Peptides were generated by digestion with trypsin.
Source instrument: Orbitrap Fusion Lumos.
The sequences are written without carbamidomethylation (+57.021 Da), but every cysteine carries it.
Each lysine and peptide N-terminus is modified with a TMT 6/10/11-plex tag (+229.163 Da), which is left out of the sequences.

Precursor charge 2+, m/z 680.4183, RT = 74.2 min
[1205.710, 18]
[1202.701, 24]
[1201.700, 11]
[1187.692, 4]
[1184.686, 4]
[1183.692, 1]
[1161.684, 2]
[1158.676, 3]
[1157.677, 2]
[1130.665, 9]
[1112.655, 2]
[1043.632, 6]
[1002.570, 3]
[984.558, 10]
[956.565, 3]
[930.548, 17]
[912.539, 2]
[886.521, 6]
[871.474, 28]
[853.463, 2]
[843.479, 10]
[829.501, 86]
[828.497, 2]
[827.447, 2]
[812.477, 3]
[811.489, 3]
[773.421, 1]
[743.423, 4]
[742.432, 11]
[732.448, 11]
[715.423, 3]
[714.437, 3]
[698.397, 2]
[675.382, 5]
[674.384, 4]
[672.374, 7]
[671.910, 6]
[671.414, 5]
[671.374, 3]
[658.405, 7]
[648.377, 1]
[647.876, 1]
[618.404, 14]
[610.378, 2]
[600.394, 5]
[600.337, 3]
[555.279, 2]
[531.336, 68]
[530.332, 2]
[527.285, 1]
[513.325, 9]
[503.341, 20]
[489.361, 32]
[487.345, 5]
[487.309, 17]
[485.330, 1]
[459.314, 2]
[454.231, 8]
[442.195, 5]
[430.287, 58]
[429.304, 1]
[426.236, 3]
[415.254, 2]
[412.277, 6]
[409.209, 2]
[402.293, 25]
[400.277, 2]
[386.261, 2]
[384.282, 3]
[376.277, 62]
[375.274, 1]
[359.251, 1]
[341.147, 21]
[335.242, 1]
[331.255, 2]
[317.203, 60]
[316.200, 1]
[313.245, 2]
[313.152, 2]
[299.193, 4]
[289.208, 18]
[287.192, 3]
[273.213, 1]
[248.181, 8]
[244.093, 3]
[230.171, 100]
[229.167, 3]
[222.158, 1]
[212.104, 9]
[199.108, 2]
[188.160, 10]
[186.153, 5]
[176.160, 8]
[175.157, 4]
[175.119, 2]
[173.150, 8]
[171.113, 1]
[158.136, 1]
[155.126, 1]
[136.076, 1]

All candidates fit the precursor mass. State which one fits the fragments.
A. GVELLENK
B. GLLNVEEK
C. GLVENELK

Answer: C (GLVENELK). Matched b and y ions per candidate: 5 for A, 4 for B and 9 for C.

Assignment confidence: very strong
Labelled peaks: y1 (376.277), y2 (489.361), y3 (618.404), y4 (732.448), b1 (287.192), b2 (400.277), b5 (742.432), b6 (871.474), b7 (984.558), y1-NH3 (359.251), y3-H2O (600.394), y4-H2O (714.437), y4-NH3 (715.423), y5-H2O (843.479), b4-H2O (610.378), b6-H2O (853.463), a7 (956.565), precursor-H2O 2+ (671.414), precursor-NH3 2+ (671.910), tag ion (230.171)